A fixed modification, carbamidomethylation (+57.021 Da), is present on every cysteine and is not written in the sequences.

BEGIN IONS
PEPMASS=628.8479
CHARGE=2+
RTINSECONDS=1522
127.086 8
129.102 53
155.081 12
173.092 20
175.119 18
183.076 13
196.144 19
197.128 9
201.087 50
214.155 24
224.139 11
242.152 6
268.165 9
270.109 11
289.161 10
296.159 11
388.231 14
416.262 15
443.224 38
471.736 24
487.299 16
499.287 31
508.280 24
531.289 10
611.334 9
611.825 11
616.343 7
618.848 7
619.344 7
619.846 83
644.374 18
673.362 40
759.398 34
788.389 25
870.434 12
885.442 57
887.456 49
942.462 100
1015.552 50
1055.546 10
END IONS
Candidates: {"QIKQDLDQLR": "high"}
PTMs: none; Monoisotopic mass: 1255.6884 Da; Error: -5.7 ppm; Bond coverage: 7 of 9; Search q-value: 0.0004
Labelled peaks: y1 (175.119); y3 (416.262); y4 (531.289); y5 (644.374); y6 (759.398); y7 (887.456); y8 (1015.552); y8^2+ (508.280); b2 (242.152); y7-17 (870.434); b2-18 (224.139); a2 (214.155); precursor-18^2+ (619.846)
Probable co-eluting peptide: EAIGPDGEVVNR (2+, m/z 628.32): b2 (201.087); y2 (289.161); y3 (388.231); y4 (487.299); y5 (616.343); y6 (673.362); y7 (788.389); y8 (885.442); y9 (942.462); y10 (1055.546)

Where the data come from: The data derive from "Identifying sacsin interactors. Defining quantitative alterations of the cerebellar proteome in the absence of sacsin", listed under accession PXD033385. Organisms in this study: Homo sapiens and Mus musculus. Sample conditions: strain: C57BL/6; material: cerebellum; genotype: Sacs knockout; extract: whole tissue lysate (8 M urea); method: Orbitrap Exploris 480. Protease used: trypsin. Fragmentation = HCD.